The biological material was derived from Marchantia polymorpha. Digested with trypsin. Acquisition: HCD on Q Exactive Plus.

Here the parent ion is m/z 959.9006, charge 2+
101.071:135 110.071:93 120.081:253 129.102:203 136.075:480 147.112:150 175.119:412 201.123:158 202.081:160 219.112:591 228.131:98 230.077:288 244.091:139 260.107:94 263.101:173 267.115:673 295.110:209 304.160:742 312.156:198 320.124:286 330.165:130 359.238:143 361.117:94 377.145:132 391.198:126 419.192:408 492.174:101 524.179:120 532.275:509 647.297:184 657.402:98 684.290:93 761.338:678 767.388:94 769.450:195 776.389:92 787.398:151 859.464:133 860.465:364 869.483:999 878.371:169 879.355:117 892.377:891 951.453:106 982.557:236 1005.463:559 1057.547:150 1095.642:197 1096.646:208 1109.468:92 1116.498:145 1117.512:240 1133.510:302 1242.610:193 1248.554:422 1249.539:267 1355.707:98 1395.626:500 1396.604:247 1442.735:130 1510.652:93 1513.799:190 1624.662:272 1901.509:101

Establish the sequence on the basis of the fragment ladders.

The precursor, m/z 959.9006 with charge state 2+, has neutral mass 1917.787 Da.

Reading from the C-terminal end, the y series starts at water plus a proton (19.018):
y1 175.119: +156.101 = R
y2 304.160: +129.041 = E
y3 419.192: +115.032 = D
y4 532.275: +113.083 = L/I
y5 647.297: +115.022 = D
y6 761.338: +114.041 = N
y7 892.377: +131.039 = M
y8 1005.463: +113.086 = L/I
y9 1133.510: +128.047 = Q
y10 1248.554: +115.044 = D
y11 1395.626: +147.072 = F
y12 1510.652: +115.026 = a mass that would fit D
Remainder from the last y ion to MH+: 408.14 = residues left unassigned

The b ions, taken from the N-terminus, build up from a proton (1.007):
b2 295.110: +294.103 = perhaps F + M(+15.99), or M + Y (order unknown)
b4 524.179: +229.069 = perhaps D + N (order unknown)

Joining the ladders at b 295.110 and y 1510.652: 114.04 = N

Reading, N- to C-terminus: (294.103 Da)N(115.026 Da)FDQLMNDLDER (unresolved stretches are given as masses). Read L as L or I.

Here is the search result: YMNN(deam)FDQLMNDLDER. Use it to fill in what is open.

YM accounts for the 294.103 gap (calc. 294.104).
N(deam) accounts for the 115.026 gap (calc. 115.027).
Calculated mass 1917.787 Da; observed 1917.787 Da.

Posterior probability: 90%
Next best: YMN(deam)NFDQLMNDLDER, probability 10%
Peaks accounted for (best match):
ion	m/z
y1+	175.12
y2+	304.16
y3+	419.19
y4+	532.28
y5+	647.30
y6+	761.34
y7+	892.38
y8+	1005.46
y9+	1133.51
y10+	1248.55
y11+	1395.63
y12+	1510.65
y13+	1624.66
y14++	878.37
b2+	295.11
b4+	524.18
y9-NH3+	1116.50
a2+	267.12
int. NN(deam)-CO	202.08
int. NN(deam)	230.08
int. DQ	244.09
int. N(deam)F	263.10
int. MNN(deam)	361.12
int. NN(deam)F	377.15
int. NN(deam)FD	492.17
immonium Q	101.07
immonium F	120.08
immonium Y	136.08